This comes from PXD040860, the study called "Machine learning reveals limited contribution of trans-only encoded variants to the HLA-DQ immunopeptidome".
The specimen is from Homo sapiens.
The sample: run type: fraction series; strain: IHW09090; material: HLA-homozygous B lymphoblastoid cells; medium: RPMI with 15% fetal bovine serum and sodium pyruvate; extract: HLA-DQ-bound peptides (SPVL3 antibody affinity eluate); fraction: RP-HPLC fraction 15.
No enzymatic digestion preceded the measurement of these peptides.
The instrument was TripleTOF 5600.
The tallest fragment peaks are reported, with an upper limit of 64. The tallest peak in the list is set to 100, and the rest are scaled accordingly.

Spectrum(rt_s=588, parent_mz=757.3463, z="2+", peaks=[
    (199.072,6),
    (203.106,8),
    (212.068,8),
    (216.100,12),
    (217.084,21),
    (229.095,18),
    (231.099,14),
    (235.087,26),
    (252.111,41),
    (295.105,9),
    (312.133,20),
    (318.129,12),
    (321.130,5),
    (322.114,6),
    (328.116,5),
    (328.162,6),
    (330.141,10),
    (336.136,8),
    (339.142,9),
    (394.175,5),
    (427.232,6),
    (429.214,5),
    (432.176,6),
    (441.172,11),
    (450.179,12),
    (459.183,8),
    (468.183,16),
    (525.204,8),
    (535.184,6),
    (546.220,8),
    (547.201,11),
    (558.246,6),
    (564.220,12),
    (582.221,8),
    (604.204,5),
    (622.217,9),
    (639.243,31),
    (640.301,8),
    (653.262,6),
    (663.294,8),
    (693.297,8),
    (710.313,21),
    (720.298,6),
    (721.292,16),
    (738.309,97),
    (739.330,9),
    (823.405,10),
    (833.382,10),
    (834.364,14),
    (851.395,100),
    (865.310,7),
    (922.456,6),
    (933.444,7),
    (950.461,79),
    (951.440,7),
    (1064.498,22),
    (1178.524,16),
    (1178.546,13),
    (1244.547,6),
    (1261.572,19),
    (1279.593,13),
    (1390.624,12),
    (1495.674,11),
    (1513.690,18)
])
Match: NHSEGGGVIVNNTES, 0.99
Modified residues: none; Elemental formula: C60H96N20O26; Precursor error: -1.6 ppm; Intensity explained: 85%; Backbone bonds with an ion: 12 of 14; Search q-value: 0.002; Protein match: WW domain-binding protein 2 (WBP2, Q969T9); Location: 6-20
Explained peaks:
mz,ion
235.087,y(2) +ES
336.136,y(3) +T
450.179,y(4) +N
564.220,y(5) +N
663.294,y(6) +V
252.111,b(2) +NH
339.142,b(3) +S
468.183,b(4) +E
525.204,b(5) +G
582.221,b(6) +G
639.243,b(7) +G
738.309,b(8) +V
851.395,b(9) +I
950.461,b(10) +V
1064.498,b(11) +N
1178.546,b(12) +N
1279.593,b(13) +T
640.301,b(13)²⁺
217.084,y(2)-H2O
318.129,y(3)-H2O
432.176,y(4)-H2O
546.220,y(5)-H2O
547.201,y(5)-NH3
1244.547,y(13)-H2O
321.130,b(3)-H2O
322.114,b(3)-NH3
622.217,b(7)-NH3
720.298,b(8)-H2O
721.292,b(8)-NH3
833.382,b(9)-H2O
834.364,b(9)-NH3
933.444,b(10)-NH3
1261.572,b(13)-H2O
1390.624,b(14)-H2O
710.313,a(8)
823.405,a(9)
922.456,a(10)
1513.690,prec
216.100,int NT
229.095,int NN
231.099,int TE
312.133,int NNT-H2O
328.162,int VNN
330.141,int NNT
459.183,int NNTE